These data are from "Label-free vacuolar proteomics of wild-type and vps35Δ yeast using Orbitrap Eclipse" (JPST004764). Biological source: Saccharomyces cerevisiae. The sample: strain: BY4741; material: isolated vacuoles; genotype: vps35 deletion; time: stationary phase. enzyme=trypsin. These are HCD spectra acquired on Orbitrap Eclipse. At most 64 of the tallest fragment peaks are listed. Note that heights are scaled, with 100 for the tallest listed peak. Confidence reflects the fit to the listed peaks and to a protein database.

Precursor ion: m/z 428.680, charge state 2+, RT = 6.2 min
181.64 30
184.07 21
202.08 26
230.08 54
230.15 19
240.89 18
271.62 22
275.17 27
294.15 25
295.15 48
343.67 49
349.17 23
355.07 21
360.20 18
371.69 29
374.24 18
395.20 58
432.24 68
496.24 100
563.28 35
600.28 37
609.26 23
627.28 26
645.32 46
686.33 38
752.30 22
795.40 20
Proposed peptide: NDMTTM[+15.9949]K
Assignment confidence: 0.98
Molecular formula: C32H57N9O14S2; Intensity explained: 45%; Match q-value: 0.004; From protein: SRP-independent targeting protein 3 (PHO88, P38264); Position in protein: 58-64; Measured neutral mass: 855.345 Da
Fragment assignments:
181.64 30 ?
184.07 21 ?
202.08 26 a2
230.08 54 b2
230.15 19 y2-64
240.89 18 ?
271.62 22 ?
275.17 27 ?
294.15 25 y2
295.15 48 ?
343.67 49 ?
349.17 23 ?
355.07 21 ?
360.20 18 ?
371.69 29 ?
374.24 18 ?
395.20 58 y3
432.24 68 y4-64
496.24 100 y4
563.28 35 y5-64
600.28 37 ?
609.26 23 ?
627.28 26 y5
645.32 46 ?
686.33 38 ?
752.30 22 ?
795.40 20 ?